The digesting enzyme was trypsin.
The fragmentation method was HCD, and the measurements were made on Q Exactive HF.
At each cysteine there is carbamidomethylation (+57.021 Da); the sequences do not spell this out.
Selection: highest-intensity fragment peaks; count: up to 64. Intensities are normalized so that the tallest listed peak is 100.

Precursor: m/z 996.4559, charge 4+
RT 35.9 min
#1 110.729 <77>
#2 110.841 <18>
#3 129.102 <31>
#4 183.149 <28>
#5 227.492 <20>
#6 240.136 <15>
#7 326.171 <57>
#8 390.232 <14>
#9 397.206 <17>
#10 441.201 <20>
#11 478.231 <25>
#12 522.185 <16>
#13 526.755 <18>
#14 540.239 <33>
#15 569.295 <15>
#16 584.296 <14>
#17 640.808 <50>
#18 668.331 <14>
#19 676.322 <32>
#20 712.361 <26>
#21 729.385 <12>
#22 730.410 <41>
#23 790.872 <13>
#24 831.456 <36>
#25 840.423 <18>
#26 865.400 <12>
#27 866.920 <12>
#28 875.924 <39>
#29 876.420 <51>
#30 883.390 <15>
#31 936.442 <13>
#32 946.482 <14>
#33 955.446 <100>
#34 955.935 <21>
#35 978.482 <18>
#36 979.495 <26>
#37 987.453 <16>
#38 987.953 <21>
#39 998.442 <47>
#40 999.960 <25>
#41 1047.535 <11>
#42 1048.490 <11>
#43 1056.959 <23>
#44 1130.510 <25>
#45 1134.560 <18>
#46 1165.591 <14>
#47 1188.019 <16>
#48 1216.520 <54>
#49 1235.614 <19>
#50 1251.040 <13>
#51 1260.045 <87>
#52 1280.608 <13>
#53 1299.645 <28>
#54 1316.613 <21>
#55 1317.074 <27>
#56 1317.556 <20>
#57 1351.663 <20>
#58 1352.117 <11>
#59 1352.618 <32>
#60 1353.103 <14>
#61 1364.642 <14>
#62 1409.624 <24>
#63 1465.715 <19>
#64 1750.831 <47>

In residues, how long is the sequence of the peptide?
38 residues.

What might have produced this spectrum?
ASEKPAGAQDPIDALSGDFDSCPSTTETSTDTPKDKDK
Confidence in the match: confident, 99%
Competing matches: none in contention

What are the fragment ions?
955.446 [b10]; 1260.045 [y23(2+)]; 326.171 [internal DPI]; 1216.520 [y22(2+)]; 876.420 [y16(2+) iso1]; 640.808 [b13(2+)]; 1750.831 [y16]; 730.410 [y6]; 875.924 [y16(2+)]; 831.456 [y7]; 540.239 [internal PAGAQD]; 1352.618 [y25(2+) iso1]; 676.322 [b14(2+)]; 129.102 [y1-18]; 712.361 [b8]; 1130.510 [y20(2+)]; 478.231 [b10(2+)]; 1409.624 [y26(2+)]; 1056.959 [y19(2+)]; 955.935 [y17(2+)]; 441.201 [internal DPID]; 1351.663 [b14]; 1235.614 [y11]; 1465.715 [y13]; 526.755 [b11(2+)]; 840.423 [b9]; 1134.560 [y10]; 397.206 [internal PIDA]; 1188.019 [y21(2+)]; 1364.642 [y12]; 390.232 [y3]; 946.482 [y8]; 1165.591 [b12]; 584.296 [b6]; 1280.608 [b13]; 1251.040 [b25-17(2+)]; 866.920 [y16-18(2+)]; 1047.535 [y9]; 1352.117 [y25(2+)]

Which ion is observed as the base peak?
The annotation at m/z 955.446 is b10, which stands for the first 10 residues (ASEKPAGAQD), charge 1+.

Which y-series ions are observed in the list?
y3, y6, y7, y8, y9, y10, y11, y12, y13, y16, y17, y19, y20, y21, y22, y23, y25 and y26.

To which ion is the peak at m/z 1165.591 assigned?
The signal at m/z 1165.591 corresponds to b12, namely the first 12 residues (ASEKPAGAQDPI), charge 1+.